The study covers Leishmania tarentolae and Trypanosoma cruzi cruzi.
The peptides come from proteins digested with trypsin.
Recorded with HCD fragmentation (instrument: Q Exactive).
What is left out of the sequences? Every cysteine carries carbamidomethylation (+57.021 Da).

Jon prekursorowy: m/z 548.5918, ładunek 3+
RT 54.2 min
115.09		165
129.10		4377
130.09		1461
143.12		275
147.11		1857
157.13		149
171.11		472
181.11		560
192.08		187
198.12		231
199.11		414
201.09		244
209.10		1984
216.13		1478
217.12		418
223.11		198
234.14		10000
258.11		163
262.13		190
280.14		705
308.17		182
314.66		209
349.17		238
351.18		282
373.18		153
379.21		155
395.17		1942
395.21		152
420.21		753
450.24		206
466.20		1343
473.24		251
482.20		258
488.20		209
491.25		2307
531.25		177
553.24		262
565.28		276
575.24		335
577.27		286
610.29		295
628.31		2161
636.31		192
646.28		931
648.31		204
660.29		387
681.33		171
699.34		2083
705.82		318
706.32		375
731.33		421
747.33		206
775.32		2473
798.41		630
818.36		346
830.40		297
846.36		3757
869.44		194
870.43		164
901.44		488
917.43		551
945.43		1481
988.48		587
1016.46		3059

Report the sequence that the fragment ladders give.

Neutral mass 1642.754 Da (precursor m/z 548.5918, 3+).

y ions, from the C-terminus, starting at water plus a proton (19.018):
y1 147.11: +128.09 = K
y2 234.14: +87.03 = S
y3 349.17: +115.03 = D
y4 420.21: +71.04 = A
y5 491.25: +71.04 = A
y6 628.31: +137.06 = H
y7 699.34: +71.03 = A
y8 798.41: +99.07 = V
y9 869.44: +71.03 = A
End of the y ladder to MH+: 774.32 = a gap of unknown composition

b ions, from the N-terminus, starting at a proton (1.007):
b? 373.18: +372.17 = maybe W + W
b? 488.20: +115.02 = D
b? 575.24: +87.04 = S
b? 646.28: +71.04 = A
b? 775.32: +129.04 = E
b? 846.36: +71.04 = A
b? 945.43: +99.07 = V
b? 1016.46: +71.03 = A

Together the steps give <gap 372.17>DSAEAVAHAADSK, with each open stretch written as its mass.

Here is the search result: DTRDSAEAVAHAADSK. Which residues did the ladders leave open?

372.17 Da is DTR, whose residues add up to 372.176.
The whole peptide comes to 1642.755 Da, against 1642.754 measured.

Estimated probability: 99%
Matched peaks:
y1-H2O	129.10
y1-NH3	130.09
internal AV-CO	143.12
y1	147.11
internal AV	171.11
internal AH-CO	181.11
internal AE	201.09
internal AH	209.10
y2-H2O	216.13
y2-NH3	217.12
y2	234.14
internal AAD	258.11
internal AHA	280.14
internal VAH	308.17
y6++	314.66
y3	349.17
internal AHAA	351.18
b3	373.18
internal AVAH	379.21
internal HAAD	395.17
y4	420.21
y5-H2O	473.24
b4	488.20
y5	491.25
b5	575.24
b11++	577.27
y6-H2O	610.29
y6	628.31
b6	646.28
b13++	648.31
y7-H2O	681.33
y7	699.34
b14++	705.82
b14++ isotope	706.32
a7	747.33
b7	775.32
y8	798.41
a8	818.36
b8	846.36
y9	869.44
a9	917.43
b9	945.43
a10	988.48
b10	1016.46